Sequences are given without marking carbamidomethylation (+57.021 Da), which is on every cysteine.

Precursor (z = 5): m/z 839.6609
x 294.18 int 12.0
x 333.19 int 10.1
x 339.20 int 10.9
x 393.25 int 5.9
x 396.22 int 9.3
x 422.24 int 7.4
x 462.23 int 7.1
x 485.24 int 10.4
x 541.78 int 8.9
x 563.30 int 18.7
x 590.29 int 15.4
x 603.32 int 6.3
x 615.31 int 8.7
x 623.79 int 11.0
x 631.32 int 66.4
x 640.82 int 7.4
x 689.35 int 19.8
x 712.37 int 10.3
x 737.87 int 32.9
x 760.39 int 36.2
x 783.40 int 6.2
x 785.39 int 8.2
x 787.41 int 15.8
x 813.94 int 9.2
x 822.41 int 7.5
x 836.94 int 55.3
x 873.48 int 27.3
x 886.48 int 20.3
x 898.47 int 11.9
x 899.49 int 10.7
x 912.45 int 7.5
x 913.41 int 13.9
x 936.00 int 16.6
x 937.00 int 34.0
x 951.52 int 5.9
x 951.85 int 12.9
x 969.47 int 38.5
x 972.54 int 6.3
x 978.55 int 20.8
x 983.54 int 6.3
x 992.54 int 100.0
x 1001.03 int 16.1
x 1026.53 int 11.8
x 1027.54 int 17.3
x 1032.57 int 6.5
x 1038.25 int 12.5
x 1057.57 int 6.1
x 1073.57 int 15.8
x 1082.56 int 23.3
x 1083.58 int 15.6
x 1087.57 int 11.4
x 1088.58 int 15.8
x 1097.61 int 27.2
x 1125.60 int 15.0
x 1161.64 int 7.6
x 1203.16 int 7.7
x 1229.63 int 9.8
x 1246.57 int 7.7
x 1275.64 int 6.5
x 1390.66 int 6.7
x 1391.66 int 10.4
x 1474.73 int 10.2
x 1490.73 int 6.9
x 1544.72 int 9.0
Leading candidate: RLNQAEAEGIFLAGRPFIPLQTVVVPQGRVDEYHVFK
Assignment confidence: 99%
Modified residues: none; Molecular formula: C193H301N53O52; Theoretical neutral mass: 4193.2538 Da; Mass error: +3.4 ppm; Share of listed intensity explained: 56%; Bond coverage: 21 of 36; Taxon: Trypanosoma cruzi; Precursor neutral mass: 4193.268 Da; Order not shown by the fragments: R1-E6, A13-R15, P16-F17, Q27-D31, E32-H34, F36-K37
Ions assigned: 992.54 b18++, 836.94 y14++, 969.47 b9, 937.00 y16++, 737.87 y12++, 1097.61 b20++, 1082.56 b10, 886.48 y15++, 689.35 y11++, 936.00 b17++, 1001.03 y17++, 787.41 y13++, 951.85 y25+++ isotope, 1038.25 y27+++, 294.18 y2, 339.20 internal PLQ, 485.24 b9++, 712.37 b6, 1474.73 y12, 1229.63 b11, 813.94 b15++, 541.78 b10++, 615.31 b11++, 1203.16 b22-H2O++, 1161.64 b21++, 912.45 b8, 822.41 y6, 983.54 b18-H2O++, 783.40 b7, 1057.57 y18++, 393.25 y3, 951.52 y25+++

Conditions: The study covers Leishmania tarentolae and Trypanosoma cruzi cruzi. Proteolytic enzyme: trypsin. MS used: Q Exactive.